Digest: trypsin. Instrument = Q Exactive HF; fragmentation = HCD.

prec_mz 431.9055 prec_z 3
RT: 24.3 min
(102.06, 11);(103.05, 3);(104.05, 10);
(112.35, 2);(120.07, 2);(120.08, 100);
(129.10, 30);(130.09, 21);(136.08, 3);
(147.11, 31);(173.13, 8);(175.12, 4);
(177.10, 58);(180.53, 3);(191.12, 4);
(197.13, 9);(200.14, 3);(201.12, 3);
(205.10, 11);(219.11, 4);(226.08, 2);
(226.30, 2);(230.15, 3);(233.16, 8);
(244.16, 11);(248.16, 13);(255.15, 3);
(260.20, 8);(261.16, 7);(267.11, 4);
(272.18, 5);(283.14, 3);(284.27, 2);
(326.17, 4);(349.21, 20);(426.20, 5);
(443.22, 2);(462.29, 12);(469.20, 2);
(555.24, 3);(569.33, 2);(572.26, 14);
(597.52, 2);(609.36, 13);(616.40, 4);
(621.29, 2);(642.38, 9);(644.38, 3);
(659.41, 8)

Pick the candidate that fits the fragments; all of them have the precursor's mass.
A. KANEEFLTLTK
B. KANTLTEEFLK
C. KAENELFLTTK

C: KAENELFLTTK. b and y ions that find a matching peak: 6 for A, 3 for B and 8 for C.

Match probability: 99%
Explained peaks: {"102.06": "imm E", "120.08": "imm F", "129.10": "y1-H2O", "130.09": "y1-NH3", "147.11": "y1", "200.14": "b2", "230.15": "y2-H2O", "233.16": "int LF-CO", "248.16": "y2", "261.16": "int LF", "349.21": "y3", "426.20": "b4-NH3", "443.22": "b4", "462.29": "y4", "555.24": "b5-NH3", "572.26": "b5", "609.36": "y5"}